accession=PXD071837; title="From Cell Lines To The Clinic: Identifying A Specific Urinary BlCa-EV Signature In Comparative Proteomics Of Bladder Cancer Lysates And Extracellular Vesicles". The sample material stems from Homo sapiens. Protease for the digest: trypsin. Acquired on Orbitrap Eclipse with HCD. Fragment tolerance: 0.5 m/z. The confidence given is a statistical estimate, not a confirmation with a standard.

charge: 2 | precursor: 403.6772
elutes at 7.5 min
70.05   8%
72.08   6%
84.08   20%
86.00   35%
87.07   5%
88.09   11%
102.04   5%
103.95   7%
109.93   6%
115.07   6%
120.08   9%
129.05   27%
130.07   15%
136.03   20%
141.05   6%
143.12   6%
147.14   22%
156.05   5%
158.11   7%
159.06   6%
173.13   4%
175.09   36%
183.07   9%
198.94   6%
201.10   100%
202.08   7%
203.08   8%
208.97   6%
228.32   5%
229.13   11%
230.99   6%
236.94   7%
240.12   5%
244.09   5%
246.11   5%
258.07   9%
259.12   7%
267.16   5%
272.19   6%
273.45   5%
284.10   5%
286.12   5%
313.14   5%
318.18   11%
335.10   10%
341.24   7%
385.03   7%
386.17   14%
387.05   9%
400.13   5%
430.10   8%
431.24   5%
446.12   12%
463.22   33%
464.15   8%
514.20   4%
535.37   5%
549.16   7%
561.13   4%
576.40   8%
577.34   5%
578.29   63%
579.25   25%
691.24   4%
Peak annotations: y1 at 175.09 | y2 at 272.19 | y4 at 446.12 | b2 at 201.10 | y1-NH3 at 158.11 | y3-H2O at 341.24 | b2-H2O at 183.07 | b4-H2O at 430.10 | a1 at 102.04 | a2 at 173.13 | Imm-P at 70.05
Putative IDs:
- EAC(+57.02)SSPR (prob. 90%)
Formula: C30H51N11O13S
Theoretical neutral mass: 805.3389 Da
Error: +1.2 ppm
Share of listed intensity explained: 27%
Cleavages seen: 4 of 6
Protein match: Isoform C of Endothelin receptor type B (EDNRB, P24530-3)
Organism: Homo sapiens
Stretches of unproven order: E1-A2